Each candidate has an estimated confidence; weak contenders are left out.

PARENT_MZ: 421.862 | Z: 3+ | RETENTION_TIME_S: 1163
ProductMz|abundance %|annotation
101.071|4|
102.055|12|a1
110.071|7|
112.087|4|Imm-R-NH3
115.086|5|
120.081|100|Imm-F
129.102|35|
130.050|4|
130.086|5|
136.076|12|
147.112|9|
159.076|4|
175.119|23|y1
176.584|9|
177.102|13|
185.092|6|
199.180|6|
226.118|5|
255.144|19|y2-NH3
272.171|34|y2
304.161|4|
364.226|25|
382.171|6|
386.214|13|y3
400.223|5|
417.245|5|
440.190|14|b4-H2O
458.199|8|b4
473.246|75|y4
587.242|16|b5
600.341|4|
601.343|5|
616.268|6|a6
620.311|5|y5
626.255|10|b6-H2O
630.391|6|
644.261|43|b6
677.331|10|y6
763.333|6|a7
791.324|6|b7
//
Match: ERDGEGFSNPR
Estimated probability: 99%
Modifications: none; Calculated monoisotopic mass: 1262.5640 Da; Bond coverage: 7 of 10; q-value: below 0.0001; Precursor neutral mass: 1262.564 Da; Order taken from the database: E1-G4

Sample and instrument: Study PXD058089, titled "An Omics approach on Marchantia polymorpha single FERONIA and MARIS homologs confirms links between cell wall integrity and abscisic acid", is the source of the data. This one is from Marchantia polymorpha. Recorded for this sample: run type: fraction series; material: thallus with rhizoids; pooled conditions: Tak-1, Tak-2, Mpfer-1, Mpmri-1; extract: strong cation exchange fractionation; fraction: SCX fraction 8. The digest was prepared with trypsin. Spectra were recorded on Q Exactive Plus using HCD fragmentation.